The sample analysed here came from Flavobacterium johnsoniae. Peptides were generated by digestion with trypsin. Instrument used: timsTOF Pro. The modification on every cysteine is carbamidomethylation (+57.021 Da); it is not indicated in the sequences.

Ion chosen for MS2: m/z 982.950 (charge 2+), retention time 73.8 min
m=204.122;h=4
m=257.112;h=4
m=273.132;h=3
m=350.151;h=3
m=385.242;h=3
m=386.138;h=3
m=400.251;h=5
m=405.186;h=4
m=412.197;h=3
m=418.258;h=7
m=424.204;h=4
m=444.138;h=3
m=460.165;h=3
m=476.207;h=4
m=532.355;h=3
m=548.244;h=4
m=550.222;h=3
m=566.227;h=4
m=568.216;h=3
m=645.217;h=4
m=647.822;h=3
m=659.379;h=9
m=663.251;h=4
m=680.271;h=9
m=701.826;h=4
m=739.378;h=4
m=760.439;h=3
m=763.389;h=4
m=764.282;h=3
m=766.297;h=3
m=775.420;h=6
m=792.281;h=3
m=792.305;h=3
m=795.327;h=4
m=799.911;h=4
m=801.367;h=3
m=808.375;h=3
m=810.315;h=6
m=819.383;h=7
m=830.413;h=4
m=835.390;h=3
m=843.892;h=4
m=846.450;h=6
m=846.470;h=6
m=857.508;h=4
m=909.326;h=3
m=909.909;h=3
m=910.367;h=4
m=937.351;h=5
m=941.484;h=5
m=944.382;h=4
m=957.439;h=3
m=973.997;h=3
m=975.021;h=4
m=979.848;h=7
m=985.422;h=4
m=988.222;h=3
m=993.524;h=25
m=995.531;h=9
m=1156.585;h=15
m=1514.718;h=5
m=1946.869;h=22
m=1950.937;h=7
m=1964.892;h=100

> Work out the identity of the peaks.
y4: 418.258
y7: 775.420
y8: 846.450
y9: 993.524
y10: 1156.585
y13: 1514.718
y14^2: 808.375
y15^2: 843.892
b3: 350.151
b5: 566.227
b6: 680.271
y4-H2O: 400.251
y15-NH3^2: 835.390
b6-NH3: 663.251
b7-NH3: 792.281
precursor: 1964.892
IGTL internal: 385.242
TDNE internal: 460.165

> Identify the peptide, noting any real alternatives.
FMATDNEYFADEIGTLK - 0.99

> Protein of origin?
Elongation factor 4 (lepA, A5FLU8), residues 224 to 240.

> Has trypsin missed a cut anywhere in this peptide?
No site was missed.

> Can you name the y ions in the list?
y4, y7, y8, y9, y10, y13, y14 and y15.

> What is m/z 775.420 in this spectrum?
m/z 775.420 corresponds to y7, i.e. the last 7 residues (DEIGTLK), charge 1+.